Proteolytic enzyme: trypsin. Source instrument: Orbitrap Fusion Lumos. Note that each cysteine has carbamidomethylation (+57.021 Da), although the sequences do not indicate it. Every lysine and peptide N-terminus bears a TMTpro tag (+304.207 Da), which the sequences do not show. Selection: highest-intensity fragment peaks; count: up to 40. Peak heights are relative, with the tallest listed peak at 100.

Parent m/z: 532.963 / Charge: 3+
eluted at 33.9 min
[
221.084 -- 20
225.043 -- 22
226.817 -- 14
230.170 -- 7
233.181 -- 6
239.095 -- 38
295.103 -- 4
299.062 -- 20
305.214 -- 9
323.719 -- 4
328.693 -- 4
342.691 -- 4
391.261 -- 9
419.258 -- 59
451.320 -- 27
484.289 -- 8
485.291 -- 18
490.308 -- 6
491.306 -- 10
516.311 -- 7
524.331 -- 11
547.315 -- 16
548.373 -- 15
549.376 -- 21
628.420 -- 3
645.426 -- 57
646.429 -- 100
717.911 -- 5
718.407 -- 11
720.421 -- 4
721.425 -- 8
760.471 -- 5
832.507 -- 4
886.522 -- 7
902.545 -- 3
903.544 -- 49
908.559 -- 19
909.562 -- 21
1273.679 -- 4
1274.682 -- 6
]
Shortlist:
1. GGQHSGGNFK [strong]
Calculated mass: 1595.8665 Da; Share of listed intensity explained: 19%; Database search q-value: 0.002; Observed mass: 1595.867 Da; Residues the ladder does not order: G1-G2, S5-F9
Labelled peaks: 451.32 -> y1, 419.26 -> b2, 547.32 -> b3, 342.69 -> b4++, 391.26 -> a2, 305.21 -> tag ion